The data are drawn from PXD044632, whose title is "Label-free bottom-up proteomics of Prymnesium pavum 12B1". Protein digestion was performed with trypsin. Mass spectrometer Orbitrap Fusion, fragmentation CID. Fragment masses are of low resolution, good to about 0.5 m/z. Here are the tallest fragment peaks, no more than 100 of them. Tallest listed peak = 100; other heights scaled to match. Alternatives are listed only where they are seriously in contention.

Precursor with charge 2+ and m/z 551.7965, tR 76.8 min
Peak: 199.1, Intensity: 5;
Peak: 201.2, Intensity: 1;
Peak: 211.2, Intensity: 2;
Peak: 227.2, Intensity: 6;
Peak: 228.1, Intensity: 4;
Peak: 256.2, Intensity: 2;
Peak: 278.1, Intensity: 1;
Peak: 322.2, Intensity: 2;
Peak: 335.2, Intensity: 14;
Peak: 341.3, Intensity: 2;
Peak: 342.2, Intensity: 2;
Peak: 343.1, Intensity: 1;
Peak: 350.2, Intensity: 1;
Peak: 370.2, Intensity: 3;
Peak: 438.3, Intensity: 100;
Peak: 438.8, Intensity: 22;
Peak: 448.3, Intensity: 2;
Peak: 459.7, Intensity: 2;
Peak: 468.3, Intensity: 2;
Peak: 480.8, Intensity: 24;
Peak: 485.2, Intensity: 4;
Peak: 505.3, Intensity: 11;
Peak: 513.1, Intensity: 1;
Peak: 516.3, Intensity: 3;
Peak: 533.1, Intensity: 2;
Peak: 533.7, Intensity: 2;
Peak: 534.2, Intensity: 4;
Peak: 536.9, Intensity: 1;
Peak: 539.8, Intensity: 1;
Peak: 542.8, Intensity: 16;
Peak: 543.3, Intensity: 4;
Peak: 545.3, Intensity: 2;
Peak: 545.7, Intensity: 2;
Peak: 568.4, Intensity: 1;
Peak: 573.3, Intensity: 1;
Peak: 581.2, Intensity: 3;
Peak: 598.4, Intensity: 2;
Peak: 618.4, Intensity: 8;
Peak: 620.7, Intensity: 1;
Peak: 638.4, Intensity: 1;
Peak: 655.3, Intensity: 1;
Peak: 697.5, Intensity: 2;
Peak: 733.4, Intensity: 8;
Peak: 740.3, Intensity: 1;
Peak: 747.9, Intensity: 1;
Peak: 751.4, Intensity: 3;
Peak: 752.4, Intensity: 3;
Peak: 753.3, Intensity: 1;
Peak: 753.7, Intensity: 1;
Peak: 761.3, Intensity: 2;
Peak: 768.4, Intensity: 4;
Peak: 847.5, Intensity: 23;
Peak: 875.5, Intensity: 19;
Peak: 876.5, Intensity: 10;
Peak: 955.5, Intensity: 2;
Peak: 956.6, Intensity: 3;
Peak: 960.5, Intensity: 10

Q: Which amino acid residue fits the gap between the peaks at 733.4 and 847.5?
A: Spacing 114.1 -> asparagine (N), residue mass 114.0.

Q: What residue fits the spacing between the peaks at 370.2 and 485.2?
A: Here the gap is 115.0, a match for aspartate (D) with its residue mass of 115.0.

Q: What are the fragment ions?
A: 256.2 -> b3, 335.2 -> y3, 370.2 -> b4, 480.8 -> y9^2+, 485.2 -> b5, 505.3 -> y5, 516.3 -> y10^2+, 542.8 -> prec-H2O^2+, 581.2 -> b6-NH3, 598.4 -> b6, 618.4 -> y6, 733.4 -> y7, 751.4 -> b8-NH3, 768.4 -> b8, 847.5 -> y8, 956.6 -> b10, 960.5 -> y9

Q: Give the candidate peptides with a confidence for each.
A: AALNDLGIGMK
Est. probability: 99%

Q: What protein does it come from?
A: Tr-type G domain-containing protein (AB1Y20_002218, A0AB34JAH3), residues 421 to 431.